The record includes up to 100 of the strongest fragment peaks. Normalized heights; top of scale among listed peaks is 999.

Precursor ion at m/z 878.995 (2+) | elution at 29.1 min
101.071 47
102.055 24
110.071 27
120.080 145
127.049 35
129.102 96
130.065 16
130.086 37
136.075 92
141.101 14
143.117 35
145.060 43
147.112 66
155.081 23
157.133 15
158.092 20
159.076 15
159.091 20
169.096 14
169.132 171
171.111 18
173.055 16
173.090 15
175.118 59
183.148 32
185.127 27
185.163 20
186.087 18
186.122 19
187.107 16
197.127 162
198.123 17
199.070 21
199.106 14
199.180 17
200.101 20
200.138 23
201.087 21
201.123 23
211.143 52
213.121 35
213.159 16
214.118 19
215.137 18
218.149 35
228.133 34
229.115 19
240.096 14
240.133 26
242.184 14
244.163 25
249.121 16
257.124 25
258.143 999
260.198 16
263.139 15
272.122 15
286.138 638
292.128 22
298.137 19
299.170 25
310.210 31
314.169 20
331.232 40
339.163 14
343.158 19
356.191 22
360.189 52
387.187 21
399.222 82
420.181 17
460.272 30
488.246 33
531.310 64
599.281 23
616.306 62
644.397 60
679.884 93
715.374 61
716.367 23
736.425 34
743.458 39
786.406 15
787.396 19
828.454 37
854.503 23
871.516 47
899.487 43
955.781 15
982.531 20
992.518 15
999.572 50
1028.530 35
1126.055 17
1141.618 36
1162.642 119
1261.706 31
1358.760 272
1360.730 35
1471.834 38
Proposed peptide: (+57.02)-DILPVYQQVLAELAK (85%)
Mods: carbamidomethylation on the N-terminus
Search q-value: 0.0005
Identified fragments: 147.112 y1; 218.149 y2; 331.232 y3; 460.272 y4; 531.310 y5; 644.397 y6; 743.458 y7; 871.516 y8; 999.572 y9; 1162.642 y10; 1261.706 y11; 1358.760 y12; 679.884 y12^2; 1471.834 y13; 736.425 y13^2; 173.055 b1; 286.138 b2; 399.222 b3; 129.102 y1-18; 130.086 y1-17; 200.138 y2-18; 201.123 y2-17; 145.060 a1; 258.143 a2; 157.133 int LA-28; 169.132 int PV-28; 173.090 int AE-28; 183.148 int LP-28; 185.127 int LA; 185.163 int VL-28; 197.127 int PV; 201.087 int AE; 211.143 int LP; 213.159 int VL; 228.133 int QV; 257.124 int QQ; 263.139 int VY; 292.128 int YQ; 310.210 int LPV; 314.169 int LAE; 356.191 int QQV; 360.189 int PVY; 488.246 int PVYQ; 616.306 int PVYQQ; 715.374 int PVYQQV; 101.071 immonium Q; 102.055 immonium E; 136.075 immonium Y

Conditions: Proteins were subjected to digestion with trypsin. The spectra come from Q Exactive HF, and fragmentation was by HCD.